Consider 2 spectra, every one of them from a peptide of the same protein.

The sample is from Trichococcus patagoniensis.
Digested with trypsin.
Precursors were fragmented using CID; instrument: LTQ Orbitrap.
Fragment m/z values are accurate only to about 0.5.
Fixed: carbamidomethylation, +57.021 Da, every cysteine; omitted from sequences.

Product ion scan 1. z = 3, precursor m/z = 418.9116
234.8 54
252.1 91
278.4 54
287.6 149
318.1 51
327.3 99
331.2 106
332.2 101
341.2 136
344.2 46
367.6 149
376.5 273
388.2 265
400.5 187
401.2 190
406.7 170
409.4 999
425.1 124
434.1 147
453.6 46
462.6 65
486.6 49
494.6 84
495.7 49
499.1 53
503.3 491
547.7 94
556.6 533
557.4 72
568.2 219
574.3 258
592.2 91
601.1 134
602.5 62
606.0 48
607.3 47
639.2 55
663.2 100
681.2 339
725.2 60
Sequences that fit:
- AASKPIIADGGVR, probability 99%
Assignments: 331.2 [y3], 388.2 [y4], 503.3 [y5], 252.1 [y5(2+)], 574.3 [y6], 287.6 [y6(2+)], 344.2 [y7(2+)], 401.2 [y8(2+)], 556.6 [y11(2+)], 592.2 [y12(2+)], 568.2 [b6], 341.2 [b7(2+) or b4-NH3]

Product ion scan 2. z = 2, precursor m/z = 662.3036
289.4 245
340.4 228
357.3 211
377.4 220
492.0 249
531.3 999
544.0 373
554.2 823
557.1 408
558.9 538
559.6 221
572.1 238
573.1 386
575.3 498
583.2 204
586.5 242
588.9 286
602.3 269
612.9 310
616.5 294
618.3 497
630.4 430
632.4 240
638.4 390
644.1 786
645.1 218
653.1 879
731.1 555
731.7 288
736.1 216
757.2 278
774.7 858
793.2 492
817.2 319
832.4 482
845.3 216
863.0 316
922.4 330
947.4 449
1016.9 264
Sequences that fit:
- SECDTTVELGGR, probability 90%
Assignments: 289.4 [y3], 531.3 [y5], 630.4 [y6], 832.4 [y8], 947.4 [y9], 554.2 [y10(2+)], 492.0 [b4], 793.2 [b7], 922.4 [b8], 357.3 [y7-H2O(2+)], 653.1 [parent-H2O(2+)]

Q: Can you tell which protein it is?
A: GMP reductase (guaC, A0A2T5IK28).

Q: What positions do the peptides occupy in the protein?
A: SECDTTVELGGR (22-33), AASKPIIADGGVR (198-210).

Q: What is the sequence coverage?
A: 25 out of 343 residues (7%).